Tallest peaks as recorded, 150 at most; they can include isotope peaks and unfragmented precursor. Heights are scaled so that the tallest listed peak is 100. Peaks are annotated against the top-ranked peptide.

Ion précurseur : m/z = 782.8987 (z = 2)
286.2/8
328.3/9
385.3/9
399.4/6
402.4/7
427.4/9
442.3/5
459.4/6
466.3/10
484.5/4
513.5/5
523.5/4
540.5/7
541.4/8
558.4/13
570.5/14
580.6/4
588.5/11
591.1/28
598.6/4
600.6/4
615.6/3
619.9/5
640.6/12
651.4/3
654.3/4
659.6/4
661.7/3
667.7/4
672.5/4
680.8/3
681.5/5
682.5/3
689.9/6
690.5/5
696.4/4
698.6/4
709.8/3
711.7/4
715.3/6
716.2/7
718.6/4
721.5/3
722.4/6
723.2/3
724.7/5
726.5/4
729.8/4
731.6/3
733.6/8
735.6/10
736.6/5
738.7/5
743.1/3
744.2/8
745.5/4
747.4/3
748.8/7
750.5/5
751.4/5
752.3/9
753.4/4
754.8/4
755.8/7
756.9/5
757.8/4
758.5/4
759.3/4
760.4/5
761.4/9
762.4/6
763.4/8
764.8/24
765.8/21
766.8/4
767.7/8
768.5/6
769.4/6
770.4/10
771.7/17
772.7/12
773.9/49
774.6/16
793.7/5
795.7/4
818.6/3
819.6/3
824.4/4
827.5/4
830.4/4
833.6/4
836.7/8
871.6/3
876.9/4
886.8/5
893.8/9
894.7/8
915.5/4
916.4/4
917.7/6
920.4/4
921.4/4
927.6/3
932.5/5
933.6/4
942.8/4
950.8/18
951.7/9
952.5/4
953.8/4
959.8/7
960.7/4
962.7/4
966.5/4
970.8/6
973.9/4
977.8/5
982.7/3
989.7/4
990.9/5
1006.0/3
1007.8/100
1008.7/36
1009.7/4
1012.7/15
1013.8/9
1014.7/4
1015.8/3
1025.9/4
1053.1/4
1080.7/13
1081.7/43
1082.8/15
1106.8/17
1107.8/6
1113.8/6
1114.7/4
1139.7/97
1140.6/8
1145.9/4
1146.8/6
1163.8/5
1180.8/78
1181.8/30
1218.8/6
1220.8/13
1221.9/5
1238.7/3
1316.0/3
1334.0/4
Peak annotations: 402.4 -> y4 | 588.5 -> y5 | 735.6 -> y6 | 836.7 -> y7 | 893.8 -> y8 | 950.8 -> y9 | 1007.8 -> y10 | 1106.8 -> y11 | 733.6 -> y15^2+ | 459.4 -> b5 | 558.4 -> b6 | 615.6 -> b7 | 977.8 -> b11 | 1163.8 -> b12 | 570.5 -> y5-H2O | 718.6 -> y6-NH3 | 989.7 -> y10-H2O | 540.5 -> b6-H2O | 541.4 -> b6-NH3 | 711.7 -> b9-H2O | 1145.9 -> b12-H2O | 1146.8 -> b12-NH3 | 1316.0 -> b14-H2O | 1220.8 -> y12 or b13 | 773.9 -> parent-H2O^2+ | 736.6 -> y6 isotope | 951.7 -> y9 isotope | 1008.7 -> y10 isotope | 1107.8 -> y11 isotope
First choice: VSGTNVGGGTFWGLGR
Estimated probability: 0.99
Calculated monoisotopic mass: 1563.7794 Da
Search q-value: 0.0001
Measured neutral mass: 1563.783 Da
Order not shown by the fragments: S2-N5, G13-R16

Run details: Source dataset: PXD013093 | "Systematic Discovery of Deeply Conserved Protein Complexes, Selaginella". The material is from Selaginella moellendorffii. The enzyme used for digestion was trypsin. Spectrometer: Orbitrap Fusion Lumos. Fragment masses are of low resolution, good to about 0.5 m/z.